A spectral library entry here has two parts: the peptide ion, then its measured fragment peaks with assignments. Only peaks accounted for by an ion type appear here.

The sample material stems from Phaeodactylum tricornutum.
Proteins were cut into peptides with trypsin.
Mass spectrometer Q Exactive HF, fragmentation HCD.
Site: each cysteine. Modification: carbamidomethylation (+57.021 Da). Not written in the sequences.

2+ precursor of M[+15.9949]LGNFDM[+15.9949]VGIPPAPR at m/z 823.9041
120.0810	3	F immonium
175.1192	5	y1
197.1281	4	b2-CH4SO
233.1315	16	a2
255.1453	2	y2-NH3
261.1270	9	b2
266.1498	3	internal-PPA
272.1722	4	y2
318.1483	3	b3
432.1869	2	b4
440.2625	4	y4
520.2895	5	y5-NH3
537.3150	100	y5
707.4194	15	y7
806.4846	4	y8
889.5281	5	y9-CH4SO
Estimated confidence: almost certain, 99%

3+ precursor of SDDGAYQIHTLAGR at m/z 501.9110
101.0711	12	Q immonium
110.0714	22	H immonium
136.0755	100	Y immonium
158.0920	10	y1-NH3
175.0713	44	a2
175.1187	47	y1
185.0554	5	b2-H2O
203.0661	33	b2
232.1393	9	y2
244.0921	24	internal-DGA
292.1288	34	internal-GAY
303.1770	15	y3
318.6805	12	y6-H2O++
327.6880	11	y6++
416.2577	19	y4
439.7440	12	y8-NH3++
517.3082	45	y5
529.7882	4	y9++
636.3555	12	y6-H2O
654.3678	66	y6
767.4519	35	y7
878.4866	4	y8-NH3
Estimated confidence: almost certain, 99%